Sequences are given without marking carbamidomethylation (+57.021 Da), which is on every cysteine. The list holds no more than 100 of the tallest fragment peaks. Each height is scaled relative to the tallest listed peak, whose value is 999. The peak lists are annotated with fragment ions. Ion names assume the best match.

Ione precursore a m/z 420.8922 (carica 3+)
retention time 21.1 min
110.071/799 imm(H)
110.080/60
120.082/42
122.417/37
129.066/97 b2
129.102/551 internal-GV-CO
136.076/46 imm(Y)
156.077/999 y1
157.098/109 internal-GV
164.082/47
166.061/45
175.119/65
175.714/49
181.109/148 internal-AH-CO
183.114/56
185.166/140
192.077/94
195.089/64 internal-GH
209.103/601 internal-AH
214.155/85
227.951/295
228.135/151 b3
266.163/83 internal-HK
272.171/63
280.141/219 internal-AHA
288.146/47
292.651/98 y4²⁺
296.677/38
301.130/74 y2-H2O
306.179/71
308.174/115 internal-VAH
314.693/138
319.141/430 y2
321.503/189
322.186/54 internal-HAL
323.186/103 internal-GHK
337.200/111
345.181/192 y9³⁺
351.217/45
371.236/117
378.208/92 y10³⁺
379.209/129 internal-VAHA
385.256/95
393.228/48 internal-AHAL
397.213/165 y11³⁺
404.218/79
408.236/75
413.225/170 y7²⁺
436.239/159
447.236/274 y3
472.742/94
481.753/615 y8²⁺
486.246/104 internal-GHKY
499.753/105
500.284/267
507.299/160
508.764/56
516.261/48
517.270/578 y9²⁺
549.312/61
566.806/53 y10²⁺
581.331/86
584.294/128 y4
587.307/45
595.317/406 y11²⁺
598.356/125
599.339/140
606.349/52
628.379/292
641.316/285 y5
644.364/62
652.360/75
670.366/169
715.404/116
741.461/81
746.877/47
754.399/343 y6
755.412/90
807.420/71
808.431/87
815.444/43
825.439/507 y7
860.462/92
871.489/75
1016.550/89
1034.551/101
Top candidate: AGVAHALGHKYH
Probability correct: 0.99
Mods: none
Elemental formula: C57H85N19O14
Calculated mass: 1259.6523 Da
Precursor error: +1.9 ppm
Intensity explained: 64%
Cleavages seen: 11 of 11
Precursor neutral mass: 1259.655 Da
Stretches of unproven order: none

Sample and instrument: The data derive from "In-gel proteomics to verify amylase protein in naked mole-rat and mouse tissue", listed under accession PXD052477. Organisms in this study: Mus musculus and Heterocephalus glaber. Enzyme used for proteolysis: trypsin. Acquired on Orbitrap Exploris 480 with HCD.